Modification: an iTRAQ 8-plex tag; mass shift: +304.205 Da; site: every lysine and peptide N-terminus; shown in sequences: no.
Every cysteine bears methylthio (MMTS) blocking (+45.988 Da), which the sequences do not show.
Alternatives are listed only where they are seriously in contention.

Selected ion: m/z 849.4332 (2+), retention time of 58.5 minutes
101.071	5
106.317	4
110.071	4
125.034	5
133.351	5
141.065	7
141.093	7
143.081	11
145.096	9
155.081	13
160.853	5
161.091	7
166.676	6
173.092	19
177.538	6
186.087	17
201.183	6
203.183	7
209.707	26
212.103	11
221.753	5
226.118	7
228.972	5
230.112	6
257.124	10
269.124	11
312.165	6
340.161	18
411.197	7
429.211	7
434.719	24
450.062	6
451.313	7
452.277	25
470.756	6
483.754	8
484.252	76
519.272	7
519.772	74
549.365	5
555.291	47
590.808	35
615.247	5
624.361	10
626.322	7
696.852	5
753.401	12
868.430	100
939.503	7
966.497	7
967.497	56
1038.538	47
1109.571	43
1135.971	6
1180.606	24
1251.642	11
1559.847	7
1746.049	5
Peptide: FTAEDVAAAAGGATAA [99%]
Chemical formula: C66[13C]7H116N19[15N]O26 | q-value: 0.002 | Source protein: KOW domain-containing protein (LOC123069181, W5D739) | Taxon: Triticum aestivum | Precursor neutral mass: 1696.852 Da | Peptide ends: one end was not made by the enzyme
Fragment ions: 868.43 is b5, 967.50 is b6, 1038.54 is b7, 1109.57 is b8, 452.28 is b1, 1180.61 is b9, 186.09 is internal AGG, 753.40 is b4, 1251.64 is b10, 143.08 is y2-H2O, 212.10 is internal GAT-H2O, 624.36 is b3, 257.12 is internal AAGG, 429.21 is y6-H2O, 939.50 is a6, 161.09 is y2, 230.11 is internal GAT

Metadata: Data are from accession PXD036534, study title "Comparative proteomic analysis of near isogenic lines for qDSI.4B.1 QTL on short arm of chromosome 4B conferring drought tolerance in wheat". The sample was prepared from Triticum aestivum. Digestion protease: trypsin. What were the spectra measured on? Q Exactive HF.